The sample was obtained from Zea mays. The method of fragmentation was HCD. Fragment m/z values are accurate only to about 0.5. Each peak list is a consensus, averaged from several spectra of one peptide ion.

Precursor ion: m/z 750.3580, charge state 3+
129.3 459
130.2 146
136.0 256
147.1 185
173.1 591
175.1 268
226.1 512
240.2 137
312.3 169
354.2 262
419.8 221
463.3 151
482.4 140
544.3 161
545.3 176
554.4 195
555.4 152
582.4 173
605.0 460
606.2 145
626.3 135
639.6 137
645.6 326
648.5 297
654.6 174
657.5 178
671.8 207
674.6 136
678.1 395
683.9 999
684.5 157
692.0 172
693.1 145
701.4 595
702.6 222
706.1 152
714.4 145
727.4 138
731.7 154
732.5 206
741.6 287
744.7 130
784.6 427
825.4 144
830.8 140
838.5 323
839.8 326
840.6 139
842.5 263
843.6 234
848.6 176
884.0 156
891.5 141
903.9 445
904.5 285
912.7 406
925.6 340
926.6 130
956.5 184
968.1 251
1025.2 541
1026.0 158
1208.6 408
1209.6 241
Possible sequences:
- TVPQQQANSSPWSHFNQHR, confident
Mods: none
Molecular formula: C97H141N33O30
Monoisotopic mass: 2248.0522 Da
Matched intensity: 46%
Bonds covered: 11 of 18
Annotated peaks: 683.9 y(17)^3+; 701.4 y(5); 173.1 a(2); 1025.2 y(17)^2+; 605.0 y(9)^2+; 784.6 y(13)^2+; 1208.6 y(9); 912.7 y(15)^2+; 925.6 y(7); 838.5 y(6); 648.5 y(10)^2+; 175.1 y(1); 1209.6 y(9) 13C; 702.6 y(5) 13C; 419.8 y(6)^2+; 554.4 y(4) or b(5); 848.6 y(14)^2+ or b(15)^2+; 692.0 y(11)^2+; 312.3 y(2); 463.3 y(7)^2+; 744.7 precursor-H2O^3+; 926.6 y(7) 13C